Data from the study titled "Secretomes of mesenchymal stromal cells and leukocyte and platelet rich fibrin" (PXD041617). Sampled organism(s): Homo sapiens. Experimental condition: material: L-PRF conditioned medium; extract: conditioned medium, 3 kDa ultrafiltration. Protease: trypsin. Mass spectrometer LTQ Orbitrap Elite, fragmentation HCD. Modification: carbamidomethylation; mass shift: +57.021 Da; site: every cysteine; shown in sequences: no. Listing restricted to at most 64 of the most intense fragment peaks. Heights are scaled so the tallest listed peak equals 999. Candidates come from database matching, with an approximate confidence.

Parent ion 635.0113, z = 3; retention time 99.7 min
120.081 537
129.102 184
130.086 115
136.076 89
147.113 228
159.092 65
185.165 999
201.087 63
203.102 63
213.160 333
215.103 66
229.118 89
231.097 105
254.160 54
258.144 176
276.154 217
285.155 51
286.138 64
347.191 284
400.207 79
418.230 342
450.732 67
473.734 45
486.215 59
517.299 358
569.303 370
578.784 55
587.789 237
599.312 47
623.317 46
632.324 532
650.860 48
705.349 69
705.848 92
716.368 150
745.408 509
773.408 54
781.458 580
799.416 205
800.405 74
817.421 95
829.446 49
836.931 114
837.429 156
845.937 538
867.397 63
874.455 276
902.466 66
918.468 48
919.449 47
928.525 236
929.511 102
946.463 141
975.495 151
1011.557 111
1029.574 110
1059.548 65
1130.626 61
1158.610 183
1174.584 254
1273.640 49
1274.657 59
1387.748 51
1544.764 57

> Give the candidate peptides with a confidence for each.
1. VLPRSLDFTELDVAAEK | 99%

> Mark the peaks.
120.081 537 Imm-F
129.102 184 y1-H2O
130.086 115 y1-NH3
136.076 89 unassigned
147.113 228 y1
159.092 65 unassigned
185.165 999 a2
201.087 63 int. AE
203.102 63 int. TE-CO
213.160 333 b2
215.103 66 int. DV
229.118 89 int. LD
231.097 105 int. TE
254.160 54 int. PR
258.144 176 y2-H2O
276.154 217 y2
285.155 51 unassigned
286.138 64 int. DVA
347.191 284 y3
400.207 79 unassigned
418.230 342 y4
450.732 67 unassigned
473.734 45 unassigned
486.215 59 unassigned
517.299 358 y5
569.303 370 int. PRSLD
578.784 55 unassigned
587.789 237 unassigned
599.312 47 unassigned
623.317 46 unassigned
632.324 532 y6
650.860 48 unassigned
705.349 69 unassigned
705.848 92 unassigned
716.368 150 int. PRSLDF
745.408 509 y7
773.408 54 unassigned
781.458 580 b7
799.416 205 unassigned
800.405 74 unassigned
817.421 95 unassigned
829.446 49 unassigned
836.931 114 y15-H2O++
837.429 156 y15-NH3++
845.937 538 y15++
867.397 63 unassigned
874.455 276 y8
902.466 66 y16++
918.468 48 unassigned
919.449 47 unassigned
928.525 236 b8
929.511 102 unassigned
946.463 141 unassigned
975.495 151 y9
1011.557 111 b9-H2O
1029.574 110 b9
1059.548 65 unassigned
1130.626 61 a10
1158.610 183 b10
1174.584 254 unassigned
1273.640 49 unassigned
1274.657 59 unassigned
1387.748 51 unassigned
1544.764 57 unassigned

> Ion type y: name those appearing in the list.
y1, y2, y3, y4, y5, y6, y7, y8, y9, y15 and y16.

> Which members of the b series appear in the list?
b2, b7, b8, b9 and b10.

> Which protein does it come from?
Angiotensinogen (AGT, P01019), residues 225 to 241.